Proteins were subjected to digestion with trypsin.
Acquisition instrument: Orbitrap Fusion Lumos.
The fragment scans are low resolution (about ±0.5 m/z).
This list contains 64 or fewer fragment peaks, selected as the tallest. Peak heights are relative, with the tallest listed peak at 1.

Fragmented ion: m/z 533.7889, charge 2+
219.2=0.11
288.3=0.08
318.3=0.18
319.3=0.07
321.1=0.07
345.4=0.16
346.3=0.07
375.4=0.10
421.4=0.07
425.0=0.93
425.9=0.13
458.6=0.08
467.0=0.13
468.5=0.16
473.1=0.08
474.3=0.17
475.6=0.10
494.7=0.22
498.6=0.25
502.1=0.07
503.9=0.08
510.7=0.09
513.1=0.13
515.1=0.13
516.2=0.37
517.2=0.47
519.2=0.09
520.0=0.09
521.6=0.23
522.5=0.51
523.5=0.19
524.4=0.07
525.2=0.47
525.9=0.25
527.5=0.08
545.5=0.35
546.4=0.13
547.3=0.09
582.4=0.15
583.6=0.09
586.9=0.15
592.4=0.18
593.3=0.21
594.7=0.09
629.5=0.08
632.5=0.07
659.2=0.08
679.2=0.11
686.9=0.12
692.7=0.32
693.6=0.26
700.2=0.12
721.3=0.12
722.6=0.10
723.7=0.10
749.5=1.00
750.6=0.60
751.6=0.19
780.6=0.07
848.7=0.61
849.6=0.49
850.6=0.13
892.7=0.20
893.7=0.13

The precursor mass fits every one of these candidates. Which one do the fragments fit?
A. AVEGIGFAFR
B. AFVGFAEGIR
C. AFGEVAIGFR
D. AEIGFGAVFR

B fits best.

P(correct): 99%
Fragment matches: 288.3 = y2, 345.4 = y3, 474.3 = y4, 545.5 = y5, 692.7 = y6, 749.5 = y7, 848.7 = y8, 425.0 = y8++, 498.6 = y9++, 219.2 = b2, 318.3 = b3, 375.4 = b4, 522.5 = b5, 722.6 = b7, 892.7 = b9, 527.5 = y5-H2O, 525.2 = precursor-H2O++, 523.5 = b5 isotope, 546.4 = y5 isotope, 750.6 = y7 isotope, 893.7 = b9 isotope